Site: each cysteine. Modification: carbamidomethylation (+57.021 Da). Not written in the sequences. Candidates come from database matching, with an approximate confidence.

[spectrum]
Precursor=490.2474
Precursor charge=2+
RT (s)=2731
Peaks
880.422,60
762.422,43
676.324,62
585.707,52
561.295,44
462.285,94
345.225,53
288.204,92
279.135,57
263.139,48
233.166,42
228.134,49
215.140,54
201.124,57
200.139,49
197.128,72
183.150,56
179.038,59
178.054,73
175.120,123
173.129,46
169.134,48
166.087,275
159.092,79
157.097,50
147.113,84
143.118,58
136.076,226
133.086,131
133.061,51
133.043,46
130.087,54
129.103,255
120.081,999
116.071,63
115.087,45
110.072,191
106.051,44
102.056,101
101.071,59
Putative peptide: VGFDTDIGR
Confidence: 90%
Precursor mass error: +3.3 ppm
Observed mass: 978.480 Da
Termini: one end was not made by the enzyme
Order taken from the database: T5-D6, I7-G8
Peaks accounted for:
* 175.120 = y1
* 345.225 = y3
* 561.295 = y5
* 676.324 = y6
* 880.422 = y8
* 157.097 = b2
* 129.103 = a2
* 120.081 = imm F

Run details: Cleavage enzyme: trypsin. Instrument used: Q Exactive. Fragmentation used: HCD.